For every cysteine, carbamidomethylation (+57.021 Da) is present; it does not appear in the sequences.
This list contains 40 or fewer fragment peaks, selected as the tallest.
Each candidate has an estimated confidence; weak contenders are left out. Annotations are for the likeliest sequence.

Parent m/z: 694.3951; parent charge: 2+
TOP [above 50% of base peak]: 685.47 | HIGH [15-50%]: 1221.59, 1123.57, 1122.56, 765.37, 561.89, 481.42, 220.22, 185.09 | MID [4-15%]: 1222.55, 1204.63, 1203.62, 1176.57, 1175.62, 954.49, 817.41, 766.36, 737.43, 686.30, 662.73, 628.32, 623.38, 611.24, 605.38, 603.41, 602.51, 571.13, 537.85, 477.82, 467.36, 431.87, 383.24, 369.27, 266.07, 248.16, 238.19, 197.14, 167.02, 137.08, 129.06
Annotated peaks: 167.02 [y1-H2O], 185.09 [y1], 238.19 [a2], 248.16 [b2-H2O], 266.07 [b2], 383.24 [b7++], 431.87 [b8++], 477.82 [y8++], 481.42 [b9++], 537.85 [b10++], 561.89 [y10++], 605.38 [y5-H2O], 623.38 [y5], 628.32 [b6], 685.47 [prec-H2O++], 737.43 [a7], 765.37 [b7], 766.36 [b7 isotope], 817.41 [y7], 954.49 [y8], 1122.56 [y10], 1123.57 [y10 isotope], 1175.62 [a11], 1203.62 [b11], 1204.63 [y11-NH3], 1221.59 [y11], 1222.55 [y11 isotope]
Call: R[Label:13C(6)15N(4)]VPAHGHPVIER[Label:13C(6)15N(4)] (very strong, 99%)
Mods: a heavy SILAC label on R1 and a heavy SILAC label on R12; Elemental formula: C48[13C]12H98N14[15N]8O15; Explained intensity: 80%; Bonds covered: 10 of 11; Protein match: Something about silencing protein 10 (UTP3, Q9NQZ2); Location: 289-300; Organism: Homo sapiens; Neutral mass: 1386.776 Da; Order taken from the database: P3-A4

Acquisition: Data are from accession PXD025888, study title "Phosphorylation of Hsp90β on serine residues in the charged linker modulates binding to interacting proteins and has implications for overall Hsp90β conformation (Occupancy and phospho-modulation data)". The sample under study is from Homo sapiens. MS/MS acquired on Orbitrap Fusion. Fragment masses are of low resolution, good to about 0.5 m/z.